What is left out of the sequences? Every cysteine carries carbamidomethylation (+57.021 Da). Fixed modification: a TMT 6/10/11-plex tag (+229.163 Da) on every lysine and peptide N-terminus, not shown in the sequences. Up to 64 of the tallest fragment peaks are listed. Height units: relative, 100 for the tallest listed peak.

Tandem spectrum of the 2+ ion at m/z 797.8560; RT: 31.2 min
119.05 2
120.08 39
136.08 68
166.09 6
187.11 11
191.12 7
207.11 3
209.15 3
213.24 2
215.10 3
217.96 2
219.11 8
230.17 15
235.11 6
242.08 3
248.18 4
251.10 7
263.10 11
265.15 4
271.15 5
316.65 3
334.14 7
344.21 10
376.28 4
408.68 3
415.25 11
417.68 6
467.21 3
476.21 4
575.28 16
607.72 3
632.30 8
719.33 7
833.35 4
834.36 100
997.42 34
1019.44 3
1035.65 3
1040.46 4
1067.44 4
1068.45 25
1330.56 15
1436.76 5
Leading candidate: NACGSDYAFDVF
Assignment confidence: 99%
Precursor mass error: +0.1 ppm
Matched intensity: 85%
Backbone bonds with an ion: 10 of 11
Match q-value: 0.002
Source protein: NADH:ubiquinone oxidoreductase core subunit V1 (NDUFV1, A0A8V0ZN13)
Taxon: Gallus gallus
Order not shown by the fragments: F9-D10
Ions assigned:
* 120.08 = immonium F
* 136.08 = immonium Y
* 166.09 = y1
* 187.11 = DV-CO internal
* 191.12 = AF-CO internal
* 207.11 = YA-CO internal
* 215.10 = DV internal
* 219.11 = AF internal
* 230.17 = tag ion
* 235.11 = YA internal
* 263.10 = FD internal
* 265.15 = y2
* 334.14 = AFD internal
* 344.21 = b1
* 415.25 = b2
* 575.28 = b3
* 632.30 = b4
* 719.33 = b5
* 834.36 = b6
* 997.42 = b7
* 1040.46 = a8
* 1068.45 = b8
* 1330.56 = b10

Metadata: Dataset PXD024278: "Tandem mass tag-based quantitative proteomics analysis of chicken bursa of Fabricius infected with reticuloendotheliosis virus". Source organism: Gallus gallus. Conditions of this sample: strain: specific-pathogen-free chicken; material: bursa of Fabricius; fraction: 5. Enzymatic digestion was performed using trypsin. Fragmentation by HCD; spectra measured on Q Exactive Plus.